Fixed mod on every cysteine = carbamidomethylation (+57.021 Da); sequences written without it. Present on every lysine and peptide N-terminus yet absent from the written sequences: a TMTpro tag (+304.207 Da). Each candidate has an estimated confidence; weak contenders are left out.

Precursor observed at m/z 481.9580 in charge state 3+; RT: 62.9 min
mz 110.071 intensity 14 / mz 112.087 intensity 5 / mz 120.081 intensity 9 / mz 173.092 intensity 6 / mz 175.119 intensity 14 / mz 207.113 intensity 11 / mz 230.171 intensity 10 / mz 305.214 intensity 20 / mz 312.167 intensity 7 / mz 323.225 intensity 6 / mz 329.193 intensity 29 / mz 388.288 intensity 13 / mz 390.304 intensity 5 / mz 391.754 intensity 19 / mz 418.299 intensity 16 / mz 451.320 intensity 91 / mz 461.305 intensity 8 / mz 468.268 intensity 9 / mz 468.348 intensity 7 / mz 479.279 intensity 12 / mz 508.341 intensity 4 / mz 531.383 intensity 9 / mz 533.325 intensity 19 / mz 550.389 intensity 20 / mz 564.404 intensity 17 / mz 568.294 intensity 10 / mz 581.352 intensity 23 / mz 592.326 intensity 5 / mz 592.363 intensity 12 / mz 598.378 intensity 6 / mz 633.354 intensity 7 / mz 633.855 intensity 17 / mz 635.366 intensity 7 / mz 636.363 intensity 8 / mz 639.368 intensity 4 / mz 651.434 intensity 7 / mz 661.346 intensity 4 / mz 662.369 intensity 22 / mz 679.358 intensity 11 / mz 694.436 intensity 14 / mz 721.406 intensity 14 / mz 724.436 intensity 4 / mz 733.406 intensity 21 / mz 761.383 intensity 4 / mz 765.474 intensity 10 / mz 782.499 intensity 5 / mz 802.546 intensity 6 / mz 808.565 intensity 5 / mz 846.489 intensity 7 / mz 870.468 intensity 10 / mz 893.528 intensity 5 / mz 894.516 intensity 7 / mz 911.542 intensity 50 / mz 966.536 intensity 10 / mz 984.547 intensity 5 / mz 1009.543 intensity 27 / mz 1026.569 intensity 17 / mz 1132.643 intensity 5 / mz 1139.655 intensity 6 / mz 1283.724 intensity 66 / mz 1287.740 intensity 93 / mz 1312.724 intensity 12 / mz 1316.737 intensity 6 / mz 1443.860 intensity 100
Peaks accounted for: {"112.087": "imm R-NH3", "175.119": "y1", "305.214": "intact tag", "312.167": "y3-NH3", "329.193": "y3", "390.304": "a1", "391.754": "y7 2+", "418.299": "b1", "468.268": "y4-NH3", "533.325": "b2", "581.352": "y5-NH3", "598.378": "y5", "662.369": "b3", "694.436": "y6-NH3", "733.406": "b4", "765.474": "y7-NH3", "782.499": "y7", "846.489": "b5", "893.528": "y8-H2O", "894.516": "y8-NH3", "911.542": "y8", "1009.543": "y9-NH3", "1026.569": "y9", "1443.860": "prec"}
Interpretation: IDEALLRPGR
Estimated probability: 0.99
Monoisotopic mass: 1442.8530 Da
Intensity explained: 44%
Bond coverage: 7 of 9
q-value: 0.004
Measured neutral mass: 1442.852 Da
Specificity: one end was not made by the enzyme

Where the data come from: Derived from Rattus norvegicus. Recorded for this sample: material: hippocampus; time: young adult (8 weeks old at start); tmt mix: ethanol gavage and water gavage rats; fraction: 5. Proteins were cut into peptides with trypsin. The mass spectrometer was Q Exactive HF.